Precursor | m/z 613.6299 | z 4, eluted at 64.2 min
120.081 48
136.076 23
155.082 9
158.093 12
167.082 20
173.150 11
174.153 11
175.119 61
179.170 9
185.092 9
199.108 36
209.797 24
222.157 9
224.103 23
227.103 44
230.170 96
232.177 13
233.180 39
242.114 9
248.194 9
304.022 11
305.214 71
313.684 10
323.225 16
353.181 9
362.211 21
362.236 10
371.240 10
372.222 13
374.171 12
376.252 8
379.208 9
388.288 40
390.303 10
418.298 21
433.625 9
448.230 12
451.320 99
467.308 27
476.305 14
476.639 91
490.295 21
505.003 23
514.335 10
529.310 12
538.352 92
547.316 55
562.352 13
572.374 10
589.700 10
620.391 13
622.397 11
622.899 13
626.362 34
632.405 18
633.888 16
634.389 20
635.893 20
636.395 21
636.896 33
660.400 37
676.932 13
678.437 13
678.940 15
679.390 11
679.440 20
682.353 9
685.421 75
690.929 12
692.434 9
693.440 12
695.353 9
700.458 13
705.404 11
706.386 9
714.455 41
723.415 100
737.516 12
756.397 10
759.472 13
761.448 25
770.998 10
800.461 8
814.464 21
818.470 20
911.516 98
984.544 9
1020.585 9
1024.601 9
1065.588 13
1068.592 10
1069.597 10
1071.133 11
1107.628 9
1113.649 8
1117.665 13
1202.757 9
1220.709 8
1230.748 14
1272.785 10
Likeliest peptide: (+304.21)-K(+304.21)K(+304.21)EEIPEFSK(+304.21)
Assignment confidence: almost certain
Alternative assignments: none in contention
PTMs: a TMTpro tag on the N-terminus, a TMTpro tag on K1, a TMTpro tag on K2 and a TMTpro tag on K10; Share of listed intensity explained: 31%; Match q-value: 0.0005; Protein match: NADPH--cytochrome P450 reductase (Por, P00388); Location: 47-56; Observed mass: 2450.490 Da
Assignments: 120.081 -> immonium F, 305.214 -> tag ion, 374.171 -> internal-PEF, 433.625 -> b3^3+, 451.320 -> y1, 476.639 -> b4^3+, 514.335 -> b5^3+, 538.352 -> y2, 589.700 -> b7^3+, 685.421 -> y3, 714.455 -> b4^2+, 737.516 -> b1, 770.998 -> b5^2+, 814.464 -> y4, 911.516 -> y5, 1024.601 -> y6

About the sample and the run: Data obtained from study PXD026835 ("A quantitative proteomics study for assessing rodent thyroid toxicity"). Organism(s): Rattus norvegicus. Sample conditions: strain: Wistar (RjHan:WI), male; material: liver; fraction: 2. Proteins were subjected to digestion with trypsin. The peptide ions were fragmented by HCD; the mass spectrometer was Q Exactive HF.